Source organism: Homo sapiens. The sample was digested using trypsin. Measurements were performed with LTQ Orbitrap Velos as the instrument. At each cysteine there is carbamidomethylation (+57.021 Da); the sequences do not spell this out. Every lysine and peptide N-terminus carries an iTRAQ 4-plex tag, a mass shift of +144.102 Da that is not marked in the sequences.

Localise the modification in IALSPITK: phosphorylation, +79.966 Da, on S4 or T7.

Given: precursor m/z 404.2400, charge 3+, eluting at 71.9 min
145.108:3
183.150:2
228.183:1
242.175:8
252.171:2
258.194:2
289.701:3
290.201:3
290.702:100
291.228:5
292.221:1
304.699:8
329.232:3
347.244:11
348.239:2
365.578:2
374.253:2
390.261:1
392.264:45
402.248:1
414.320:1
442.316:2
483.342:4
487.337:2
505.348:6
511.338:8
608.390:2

There is a fit between y(2) at 392.264 and y(3) at 505.348 and S4, and none between y(2) at 392.264 and y(3) at 505.348 and T7. Modification site S4, peptide IALS[+79.9663]PITK.

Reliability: 0.99
Marked peaks: 392.264 -> y(2), 511.338 -> b(4)-H3PO4, 505.348 -> y(3), 145.108 -> cleaved tag, 329.232 -> b(2), 487.337 -> y(3)-H2O, 374.253 -> y(2)-H2O, 258.194 -> b(1), 608.390 -> b(5)-H3PO4, 442.316 -> b(3), 414.320 -> a(3)